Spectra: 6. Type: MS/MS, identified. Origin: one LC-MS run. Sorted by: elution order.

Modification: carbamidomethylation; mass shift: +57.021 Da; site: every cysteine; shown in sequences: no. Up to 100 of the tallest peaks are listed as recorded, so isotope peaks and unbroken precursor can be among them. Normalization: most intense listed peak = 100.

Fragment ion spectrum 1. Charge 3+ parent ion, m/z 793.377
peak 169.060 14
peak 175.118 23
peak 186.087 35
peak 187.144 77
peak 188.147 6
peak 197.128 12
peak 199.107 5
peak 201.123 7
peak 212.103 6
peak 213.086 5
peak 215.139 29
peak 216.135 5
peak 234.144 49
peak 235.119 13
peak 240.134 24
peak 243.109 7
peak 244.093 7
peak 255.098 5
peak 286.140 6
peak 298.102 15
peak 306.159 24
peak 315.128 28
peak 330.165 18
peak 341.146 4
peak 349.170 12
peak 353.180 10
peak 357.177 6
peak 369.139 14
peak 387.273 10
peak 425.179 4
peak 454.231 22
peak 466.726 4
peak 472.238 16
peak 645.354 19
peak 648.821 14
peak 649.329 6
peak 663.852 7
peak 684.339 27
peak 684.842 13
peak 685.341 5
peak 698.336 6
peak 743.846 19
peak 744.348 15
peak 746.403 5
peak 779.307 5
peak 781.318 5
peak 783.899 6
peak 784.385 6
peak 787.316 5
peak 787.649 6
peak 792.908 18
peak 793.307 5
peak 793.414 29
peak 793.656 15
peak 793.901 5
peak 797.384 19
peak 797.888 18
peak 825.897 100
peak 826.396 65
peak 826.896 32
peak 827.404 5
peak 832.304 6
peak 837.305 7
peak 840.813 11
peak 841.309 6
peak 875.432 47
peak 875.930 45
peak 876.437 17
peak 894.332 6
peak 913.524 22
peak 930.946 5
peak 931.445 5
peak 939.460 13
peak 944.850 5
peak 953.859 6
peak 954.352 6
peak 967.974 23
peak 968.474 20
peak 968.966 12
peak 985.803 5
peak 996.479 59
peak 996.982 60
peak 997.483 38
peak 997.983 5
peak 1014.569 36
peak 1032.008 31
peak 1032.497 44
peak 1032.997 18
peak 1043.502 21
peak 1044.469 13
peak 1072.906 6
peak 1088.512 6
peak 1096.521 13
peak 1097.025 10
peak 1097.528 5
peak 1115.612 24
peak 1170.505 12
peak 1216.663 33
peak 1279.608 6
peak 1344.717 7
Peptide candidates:
- ANEAGGQVGPEAPRPPETSPEMR at M+1, 90%
Explained peaks:
b2-NH3: 169.06
y1: 175.12
b2: 186.09
GGQ internal: 243.11
NE internal: 244.09
TSP internal: 286.14
b3-NH3: 298.10
y2: 306.16
b3: 315.13
b4-NH3: 369.14
b5-H2O: 425.18
y11^2+: 648.82
y12^2+: 684.34
y12^2+ M+1: 684.84
y12^2+ M+2: 685.34
y14^2+: 797.38
y14^2+ M+1: 797.89
y15^2+: 825.90
y15^2+ M+1: 826.40
y15^2+ M+2: 826.90
y15^2+ M+3: 827.40
y16^2+: 875.43
y16^2+ M+1: 875.93
y16^2+ M+2: 876.44
y17-NH3^2+: 930.95
y17-NH3^2+ M+1: 931.45
y17^2+: 939.46
y18^2+: 967.97
y18^2+ M+1: 968.47
y19^2+: 996.48
y19^2+ M+1: 996.98
y19^2+ M+2: 997.48
y19^2+ M+3: 997.98
y20^2+: 1032.01
y21^2+: 1096.52
y21^2+ M+1: 1097.03
y21^2+ M+2: 1097.53
y11-NH3: 1279.61

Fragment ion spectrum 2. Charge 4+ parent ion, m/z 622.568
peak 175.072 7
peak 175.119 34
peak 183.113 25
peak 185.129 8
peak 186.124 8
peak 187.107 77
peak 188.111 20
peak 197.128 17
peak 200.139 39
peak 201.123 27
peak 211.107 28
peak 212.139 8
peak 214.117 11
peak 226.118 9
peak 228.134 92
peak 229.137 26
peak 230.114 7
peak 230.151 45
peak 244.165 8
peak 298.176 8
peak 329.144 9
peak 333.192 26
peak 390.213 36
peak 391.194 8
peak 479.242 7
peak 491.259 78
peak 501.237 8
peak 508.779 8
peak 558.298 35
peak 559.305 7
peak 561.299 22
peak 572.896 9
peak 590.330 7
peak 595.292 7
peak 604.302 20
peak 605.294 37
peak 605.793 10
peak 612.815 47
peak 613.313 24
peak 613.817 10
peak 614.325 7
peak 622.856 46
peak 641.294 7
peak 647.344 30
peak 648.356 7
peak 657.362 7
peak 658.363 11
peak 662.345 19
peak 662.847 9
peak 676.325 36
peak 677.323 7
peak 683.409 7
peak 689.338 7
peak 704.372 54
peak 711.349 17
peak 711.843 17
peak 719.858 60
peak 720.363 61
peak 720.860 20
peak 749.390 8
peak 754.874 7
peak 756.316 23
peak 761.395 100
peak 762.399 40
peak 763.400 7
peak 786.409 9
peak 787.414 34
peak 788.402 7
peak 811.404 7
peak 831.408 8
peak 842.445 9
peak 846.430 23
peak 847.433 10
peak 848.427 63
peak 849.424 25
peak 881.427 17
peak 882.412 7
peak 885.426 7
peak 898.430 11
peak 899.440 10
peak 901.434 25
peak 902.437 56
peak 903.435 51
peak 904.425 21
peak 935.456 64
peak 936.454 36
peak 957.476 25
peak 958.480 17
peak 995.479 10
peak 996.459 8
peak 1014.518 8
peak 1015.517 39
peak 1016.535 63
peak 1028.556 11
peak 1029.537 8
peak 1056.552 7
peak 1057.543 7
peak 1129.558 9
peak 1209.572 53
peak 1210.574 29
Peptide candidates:
- KTPVKEPNSENVDISSGGGVTGWK at M+1, 90%
Explained peaks:
b2-H2O: 212.14
GGV internal: 214.12
b2: 230.15
TPV internal: 298.18
NVD internal: 329.14
y2: 333.19
y3: 390.21
y4: 491.26
y5: 590.33
b11-NH3^2+: 604.30
b11^2+: 612.82
b11^2+ M+1: 613.31
b11^2+ M+2: 613.82
b11^2+ M+3: 614.33
y6: 647.34
b12^2+: 662.35
b12^2+ M+1: 662.85
b6: 683.41
y7: 704.37
b13-NH3^2+: 711.35
b13^2+: 719.86
b13^2+ M+1: 720.36
b13^2+ M+2: 720.86
y8: 761.40
y8 M+1: 762.40
y8 M+2: 763.40
b15-NH3^2+: 811.40
y9-NH3: 831.41
y9: 848.43
y9 M+1: 849.42
y18^2+: 902.44
y10: 935.46
y10 M+1: 936.45

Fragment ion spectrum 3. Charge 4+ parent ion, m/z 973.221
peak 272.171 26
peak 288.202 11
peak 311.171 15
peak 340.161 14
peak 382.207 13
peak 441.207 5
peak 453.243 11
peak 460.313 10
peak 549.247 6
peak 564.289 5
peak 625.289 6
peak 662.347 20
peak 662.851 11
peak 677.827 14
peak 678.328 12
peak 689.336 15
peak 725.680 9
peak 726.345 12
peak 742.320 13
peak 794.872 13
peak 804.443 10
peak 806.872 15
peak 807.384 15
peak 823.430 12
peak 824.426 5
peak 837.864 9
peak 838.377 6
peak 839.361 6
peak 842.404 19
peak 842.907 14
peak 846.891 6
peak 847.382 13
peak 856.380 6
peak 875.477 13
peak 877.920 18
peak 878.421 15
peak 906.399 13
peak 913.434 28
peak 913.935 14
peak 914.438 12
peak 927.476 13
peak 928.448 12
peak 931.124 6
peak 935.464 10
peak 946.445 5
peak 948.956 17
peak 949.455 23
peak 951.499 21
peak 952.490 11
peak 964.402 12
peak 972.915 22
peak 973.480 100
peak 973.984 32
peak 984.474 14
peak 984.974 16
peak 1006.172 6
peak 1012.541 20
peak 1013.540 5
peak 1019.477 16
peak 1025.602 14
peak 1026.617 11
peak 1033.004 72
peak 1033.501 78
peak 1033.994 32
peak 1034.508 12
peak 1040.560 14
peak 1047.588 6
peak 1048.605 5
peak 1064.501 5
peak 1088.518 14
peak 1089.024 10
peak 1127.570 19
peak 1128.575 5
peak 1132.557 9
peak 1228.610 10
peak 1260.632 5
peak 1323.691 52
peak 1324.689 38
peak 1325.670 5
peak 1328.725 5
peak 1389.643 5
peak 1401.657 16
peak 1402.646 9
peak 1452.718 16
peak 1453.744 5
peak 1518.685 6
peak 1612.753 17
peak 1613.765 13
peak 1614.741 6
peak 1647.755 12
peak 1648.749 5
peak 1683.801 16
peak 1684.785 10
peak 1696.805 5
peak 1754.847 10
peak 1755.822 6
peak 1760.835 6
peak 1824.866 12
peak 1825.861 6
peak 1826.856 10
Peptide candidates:
- GSSPQNTTTPKPSVEGQQPAAAAACEPVDHAQSESILK at M+1, 90%
Explained peaks:
PAAA internal: 311.17
PQN internal: 340.16
PAAAA internal: 382.21
PQNT internal: 441.21
PAAAAA internal: 453.24
y4: 460.31
y10^2+: 564.29
y12^2+: 662.35
y12^2+ M+1: 662.85
y7: 804.44
y14^2+: 806.87
y15^2+: 842.40
y15^2+ M+1: 842.91
b9-H2O: 856.38
y8: 875.48
y16^2+: 877.92
y16^2+ M+1: 878.42
y17^2+: 913.43
y17^2+ M+1: 913.94
y17^2+ M+2: 914.44
y18^2+: 948.96
y18^2+ M+1: 949.46
y19^2+: 984.47
y19^2+ M+1: 984.97
y9: 1012.54
y9 M+1: 1013.54
y20^2+: 1033.00
y20^2+ M+1: 1033.50
y20^2+ M+2: 1033.99
y21-NH3^2+: 1088.52
y21-NH3^2+ M+1: 1089.02
y10: 1127.57
y10 M+1: 1128.58
y12: 1323.69
y12 M+1: 1324.69
y13: 1452.72
y14: 1612.75
y14 M+1: 1613.77
y15: 1683.80
b17: 1696.81
y16: 1754.85
b18: 1824.87
b18 M+1: 1825.86
b18 M+2: 1826.86

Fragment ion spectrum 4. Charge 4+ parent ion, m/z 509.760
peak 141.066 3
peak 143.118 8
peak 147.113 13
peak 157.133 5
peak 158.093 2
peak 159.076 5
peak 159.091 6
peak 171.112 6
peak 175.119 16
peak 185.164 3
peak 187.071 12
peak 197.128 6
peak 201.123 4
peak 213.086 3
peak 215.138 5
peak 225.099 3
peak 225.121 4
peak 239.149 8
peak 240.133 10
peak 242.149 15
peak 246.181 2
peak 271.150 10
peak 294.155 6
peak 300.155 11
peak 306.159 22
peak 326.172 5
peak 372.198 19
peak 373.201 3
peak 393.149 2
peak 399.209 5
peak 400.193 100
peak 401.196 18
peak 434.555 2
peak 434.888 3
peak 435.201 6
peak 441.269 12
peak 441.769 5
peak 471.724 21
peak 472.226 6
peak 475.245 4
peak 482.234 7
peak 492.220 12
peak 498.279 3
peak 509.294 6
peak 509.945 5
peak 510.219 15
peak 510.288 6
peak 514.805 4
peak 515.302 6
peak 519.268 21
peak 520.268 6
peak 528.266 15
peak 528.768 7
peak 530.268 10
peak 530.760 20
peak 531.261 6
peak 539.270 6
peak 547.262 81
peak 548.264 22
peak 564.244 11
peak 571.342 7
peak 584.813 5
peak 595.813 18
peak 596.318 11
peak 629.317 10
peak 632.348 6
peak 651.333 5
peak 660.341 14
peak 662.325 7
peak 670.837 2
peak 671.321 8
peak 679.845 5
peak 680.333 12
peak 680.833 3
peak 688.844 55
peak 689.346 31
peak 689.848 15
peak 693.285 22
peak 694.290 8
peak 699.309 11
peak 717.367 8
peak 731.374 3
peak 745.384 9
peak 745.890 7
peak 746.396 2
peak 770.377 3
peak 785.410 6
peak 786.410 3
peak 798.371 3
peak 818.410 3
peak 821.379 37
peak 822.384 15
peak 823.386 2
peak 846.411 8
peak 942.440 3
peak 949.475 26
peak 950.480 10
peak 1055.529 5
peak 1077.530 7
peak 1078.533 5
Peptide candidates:
- RNEFLGELQKKEEEMR, 99%
Explained peaks:
LG-CO internal: 143.12
y1-NH3: 158.09
GE-CO internal: 159.08
LG internal: 171.11
y1: 175.12
GE internal: 187.07
LQ internal: 242.15
b2: 271.15
LGE internal: 300.16
y2: 306.16
a3: 372.20
a3 M+1: 373.20
b3: 400.19
b3 M+1: 401.20
y3: 435.20
y7^2+: 475.25
a4: 519.27
a4 M+1: 520.27
y8-H2O^2+: 530.27
y8-NH3^2+: 530.76
y8-NH3^2+ M+1: 531.26
y8^2+: 539.27
b4: 547.26
b4 M+1: 548.26
y4: 564.24
y9^2+: 595.81
y9^2+ M+1: 596.32
a5: 632.35
y10-H2O^2+: 651.33
b5: 660.34
y11-H2O^2+: 679.85
y11-NH3^2+: 680.33
y11-NH3^2+ M+1: 680.83
y11^2+: 688.84
y11^2+ M+1: 689.35
y11^2+ M+2: 689.85
y5: 693.29
y5 M+1: 694.29
b6: 717.37
y12^2+: 745.38
y12^2+ M+1: 745.89
y12^2+ M+2: 746.40
a7: 818.41
y6: 821.38
y6 M+1: 822.38
y6 M+2: 823.39
b7: 846.41
y7: 949.48
y7 M+1: 950.48
y8: 1077.53
y8 M+1: 1078.53

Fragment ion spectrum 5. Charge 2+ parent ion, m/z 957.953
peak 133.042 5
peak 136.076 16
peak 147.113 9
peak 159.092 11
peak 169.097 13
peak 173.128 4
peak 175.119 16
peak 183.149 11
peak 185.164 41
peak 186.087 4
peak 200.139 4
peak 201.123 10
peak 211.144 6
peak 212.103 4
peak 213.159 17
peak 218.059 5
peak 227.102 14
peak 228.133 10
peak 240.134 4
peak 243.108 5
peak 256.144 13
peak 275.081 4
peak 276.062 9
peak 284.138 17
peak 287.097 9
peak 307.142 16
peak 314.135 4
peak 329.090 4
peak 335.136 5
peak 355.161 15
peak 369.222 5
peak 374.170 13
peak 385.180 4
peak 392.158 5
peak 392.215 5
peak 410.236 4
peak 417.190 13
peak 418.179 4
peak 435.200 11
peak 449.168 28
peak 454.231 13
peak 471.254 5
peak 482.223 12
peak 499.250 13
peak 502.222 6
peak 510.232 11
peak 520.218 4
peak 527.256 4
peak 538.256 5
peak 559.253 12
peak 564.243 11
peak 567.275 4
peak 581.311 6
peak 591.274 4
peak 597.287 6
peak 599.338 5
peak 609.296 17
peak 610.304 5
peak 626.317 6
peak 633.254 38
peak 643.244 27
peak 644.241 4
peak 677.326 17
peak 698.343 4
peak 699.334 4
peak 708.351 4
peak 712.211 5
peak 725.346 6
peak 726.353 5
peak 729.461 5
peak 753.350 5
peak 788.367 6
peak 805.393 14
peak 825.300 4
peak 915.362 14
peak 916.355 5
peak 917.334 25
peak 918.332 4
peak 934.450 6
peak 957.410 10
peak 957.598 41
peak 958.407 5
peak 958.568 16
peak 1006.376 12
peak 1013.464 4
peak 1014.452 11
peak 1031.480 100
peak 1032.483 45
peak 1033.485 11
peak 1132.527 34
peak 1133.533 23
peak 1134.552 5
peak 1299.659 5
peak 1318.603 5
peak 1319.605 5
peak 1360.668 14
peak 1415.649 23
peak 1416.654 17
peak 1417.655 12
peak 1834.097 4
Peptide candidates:
- VIGDNPWTPEQLEQCK at M+1, 90%
Explained peaks:
imm(C(cam)): 133.04
y1: 147.11
imm(W): 159.09
a2: 185.16
b2: 213.16
GDN internal: 287.10
y2: 307.14
PEQ internal: 355.16
y3-H2O: 417.19
y3-NH3: 418.18
y3: 435.20
a5: 471.25
b5-NH3: 482.22
b5: 499.25
y4: 564.24
PEQLE internal: 597.29
y5: 677.33
y11-H2O^2+: 699.33
PEQLEQ internal: 725.35
PEQLEQ internal M+1: 726.35
y6-NH3: 788.37
y6: 805.39
y8-H2O: 1013.46
y8-NH3: 1014.45
y8: 1031.48
y8 M+1: 1032.48
y8 M+2: 1033.49
y9: 1132.53
y9 M+1: 1133.53
y10: 1318.60
y10 M+1: 1319.61
y11: 1415.65
y11 M+1: 1416.65
y11 M+2: 1417.66

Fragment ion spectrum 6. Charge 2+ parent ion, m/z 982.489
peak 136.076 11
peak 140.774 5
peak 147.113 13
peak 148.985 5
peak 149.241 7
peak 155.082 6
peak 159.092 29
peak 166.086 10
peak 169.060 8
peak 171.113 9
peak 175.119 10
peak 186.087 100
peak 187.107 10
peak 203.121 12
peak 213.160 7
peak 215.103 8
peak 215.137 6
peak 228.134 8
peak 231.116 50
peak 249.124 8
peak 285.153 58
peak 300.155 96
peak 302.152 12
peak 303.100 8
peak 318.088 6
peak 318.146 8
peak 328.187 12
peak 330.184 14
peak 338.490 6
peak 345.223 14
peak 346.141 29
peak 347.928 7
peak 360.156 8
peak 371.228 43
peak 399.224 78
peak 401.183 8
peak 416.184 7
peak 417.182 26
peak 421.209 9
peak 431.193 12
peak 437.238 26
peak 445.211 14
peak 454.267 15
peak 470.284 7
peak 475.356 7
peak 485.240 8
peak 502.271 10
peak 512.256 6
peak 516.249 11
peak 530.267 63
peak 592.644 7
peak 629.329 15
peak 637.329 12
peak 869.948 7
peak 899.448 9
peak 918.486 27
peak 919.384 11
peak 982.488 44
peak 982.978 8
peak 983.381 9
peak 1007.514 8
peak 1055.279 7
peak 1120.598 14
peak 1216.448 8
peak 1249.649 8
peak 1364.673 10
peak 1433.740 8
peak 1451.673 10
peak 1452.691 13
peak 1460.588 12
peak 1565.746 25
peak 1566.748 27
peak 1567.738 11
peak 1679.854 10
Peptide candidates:
- GQVLNSDELQELYEGLR at M+1, 90%
Explained peaks:
imm(Y): 136.08
b2-NH3: 169.06
y1: 175.12
b2: 186.09
b3: 285.15
EGL internal: 300.16
y3: 345.22
y5: 637.33
y8: 1007.51
y9: 1120.60
y10: 1249.65
y11: 1364.67
y12: 1451.67
y13: 1565.75
y13 M+1: 1566.75
y13 M+2: 1567.74

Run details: The biological source of the sample is Homo sapiens. Sample conditions: clinical group: rheumatoid arthritis; material: CD14+ monocytes; treatment: tocilizumab; time: 4 months; method: LC-MS/MS Q Exactive. Digestion was done with trypsin. Fragmentation method: HCD.